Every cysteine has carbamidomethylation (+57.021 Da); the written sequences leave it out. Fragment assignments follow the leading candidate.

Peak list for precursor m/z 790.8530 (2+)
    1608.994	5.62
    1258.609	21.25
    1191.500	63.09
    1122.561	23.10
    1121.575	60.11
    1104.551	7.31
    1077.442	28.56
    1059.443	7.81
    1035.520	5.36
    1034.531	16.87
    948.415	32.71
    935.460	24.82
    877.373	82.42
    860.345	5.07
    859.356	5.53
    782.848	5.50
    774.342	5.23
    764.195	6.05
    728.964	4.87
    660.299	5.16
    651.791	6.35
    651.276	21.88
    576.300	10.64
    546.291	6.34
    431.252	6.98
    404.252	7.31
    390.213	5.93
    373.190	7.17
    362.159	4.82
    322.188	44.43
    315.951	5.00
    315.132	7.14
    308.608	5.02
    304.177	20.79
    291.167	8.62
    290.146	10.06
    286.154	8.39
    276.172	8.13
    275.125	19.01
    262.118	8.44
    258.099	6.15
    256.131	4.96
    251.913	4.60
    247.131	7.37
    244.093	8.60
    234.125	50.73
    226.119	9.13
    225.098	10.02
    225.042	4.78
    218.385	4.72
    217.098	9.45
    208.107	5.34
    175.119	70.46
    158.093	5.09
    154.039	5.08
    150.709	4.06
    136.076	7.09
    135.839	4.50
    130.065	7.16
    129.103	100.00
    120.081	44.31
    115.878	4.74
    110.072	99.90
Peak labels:
ion	m/z
y1	175.119
y2	290.146
y5	651.276
y7	877.373
y8	948.415
y9	1077.442
y10	1191.500
y11²⁺	660.299
b2	262.118
b3	390.213
y1-NH3	158.093
y7-H2O	859.356
y7-NH3	860.345
y9-H2O	1059.443
y11-NH3²⁺	651.791
b3-NH3	373.190
a2	234.125
int. NE	244.093
int. FK	276.172
int. NEA	315.132
imm F	120.081
Proposed peptides:
- NFKNEAPETMEDR 99%
PTMs: none | Calculated mass: 1579.6937 Da | Explained intensity: 43% | Protein's organism: Neurospora crassa | Precursor neutral mass: 1579.691 Da

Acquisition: Source species: Neurospora crassa. Sample details: strain: FGSC 2489; genotype: wild type; medium: Vogel's salts, pre-grown on 2% sucrose; treatment: D-xylose; dose: 2 mM; time: 2 minute. Peptides were produced with trypsin as the protease. Instrument used: Q Exactive.